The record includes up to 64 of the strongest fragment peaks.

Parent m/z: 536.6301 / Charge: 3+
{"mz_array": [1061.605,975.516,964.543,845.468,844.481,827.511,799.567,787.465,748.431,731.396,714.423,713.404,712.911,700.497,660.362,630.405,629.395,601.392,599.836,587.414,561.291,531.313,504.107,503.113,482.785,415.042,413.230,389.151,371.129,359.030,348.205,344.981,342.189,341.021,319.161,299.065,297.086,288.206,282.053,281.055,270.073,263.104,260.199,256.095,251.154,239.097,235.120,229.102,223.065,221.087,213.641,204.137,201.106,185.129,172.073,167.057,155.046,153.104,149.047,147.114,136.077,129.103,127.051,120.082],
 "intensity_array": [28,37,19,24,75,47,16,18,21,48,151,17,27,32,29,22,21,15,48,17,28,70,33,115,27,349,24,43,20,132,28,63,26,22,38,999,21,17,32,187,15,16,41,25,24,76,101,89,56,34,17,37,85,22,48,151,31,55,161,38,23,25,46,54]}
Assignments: 120.08 [F immonium] | 155.05 [b2-NH3] | 172.07 [b2] | 270.07 [b3-NH3] | 288.21 [y2] | 482.79 [y8++] | 531.31 [y9++] | 714.42 [y6] | 827.51 [y7] | 1061.61 [y9]
Top candidate: GNDFLPHLPSLEIR (85%); another sequence or form (15%)
Modified residues: none | Elemental formula: C73H114N20O21 | Theoretical neutral mass: 1606.8467 Da | Explained intensity: 11% | Backbone bonds with an ion: 6 of 13 | From protein: 5'-3' exoribonuclease 2 (XRN2, Q9H0D6) | Position in protein: 343-356 | Precursor neutral mass: 1606.868 Da | Stretches of unproven order: G1-N2, D3-L5, P9-E12, I13-R14

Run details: The sample material stems from Homo sapiens. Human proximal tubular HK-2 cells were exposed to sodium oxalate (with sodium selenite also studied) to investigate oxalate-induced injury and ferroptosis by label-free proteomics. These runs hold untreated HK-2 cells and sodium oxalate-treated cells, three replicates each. Proteolysis: trypsin. Spectra were recorded on Q Exactive using HCD fragmentation.